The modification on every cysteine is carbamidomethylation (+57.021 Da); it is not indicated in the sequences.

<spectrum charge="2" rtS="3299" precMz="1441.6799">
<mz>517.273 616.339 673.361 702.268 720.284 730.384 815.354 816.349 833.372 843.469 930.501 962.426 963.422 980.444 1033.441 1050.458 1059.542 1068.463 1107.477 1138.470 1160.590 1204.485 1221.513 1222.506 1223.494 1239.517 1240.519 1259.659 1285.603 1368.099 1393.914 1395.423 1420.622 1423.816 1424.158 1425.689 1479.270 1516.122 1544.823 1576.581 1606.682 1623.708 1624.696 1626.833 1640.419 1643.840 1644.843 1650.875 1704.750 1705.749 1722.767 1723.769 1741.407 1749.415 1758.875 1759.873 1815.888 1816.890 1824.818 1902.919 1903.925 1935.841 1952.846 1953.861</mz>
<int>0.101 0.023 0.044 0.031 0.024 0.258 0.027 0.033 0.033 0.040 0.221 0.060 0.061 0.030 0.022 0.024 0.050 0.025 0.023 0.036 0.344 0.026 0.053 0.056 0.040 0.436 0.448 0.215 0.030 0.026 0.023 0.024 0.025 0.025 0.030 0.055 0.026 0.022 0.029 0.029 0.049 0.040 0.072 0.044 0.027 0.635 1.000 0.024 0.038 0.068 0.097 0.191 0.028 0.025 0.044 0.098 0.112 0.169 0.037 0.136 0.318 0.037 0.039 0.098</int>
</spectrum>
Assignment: TPDYNELFSGDPTWVTESIGGVGIDGR 99%
Elemental formula: C127H188N32O45
Theoretical neutral mass: 2881.3406 Da
Bond coverage: 15 of 26
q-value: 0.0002
Observed mass: 2881.345 Da
Identified fragments:
517.273,y5
616.339,y6
673.361,y7
730.384,y8
843.469,y9
930.501,y10
1059.542,y11
1160.590,y12
1259.659,y13
1643.840,y16
1758.875,y17
1815.888,y18
1902.919,y19
720.284,b6
833.372,b7
980.444,b8
1239.517,b11
1623.708,b14
1722.767,b15
1952.846,b17
702.268,b6-H2O
815.354,b7-H2O
816.349,b7-NH3
962.426,b8-H2O
1221.513,b11-H2O
1606.682,b14-NH3
1704.750,b15-H2O
1705.749,b15-NH3
1935.841,b17-NH3
963.422,b8-H2O+i
1240.519,b11+i
1644.843,y16+i
1723.769,b15+i
1816.890,y18+i

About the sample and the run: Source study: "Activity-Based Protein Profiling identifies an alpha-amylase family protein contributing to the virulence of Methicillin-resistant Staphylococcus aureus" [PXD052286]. The analysed material came from Staphylococcus aureus. Live cells labelled with biotinylated probes (2 µM) or DMSO, lysed in RIPA, streptavidin enrichment, on-bead trypsin digestion, C18 cleanup; nanoLC C18 60 min gradient, Orbitrap Exploris 480 DDA Top20; Proteome Discoverer 2.5. Sample conditions: strain: USA300 JE2; material: cells; medium: tryptic soy agar with 100 mM MgCl2; time: 24 h growth; extract: streptavidin enrichment of probe-labelled proteins. Peptides were generated by digestion with trypsin. Spectra were acquired by CID fragmentation.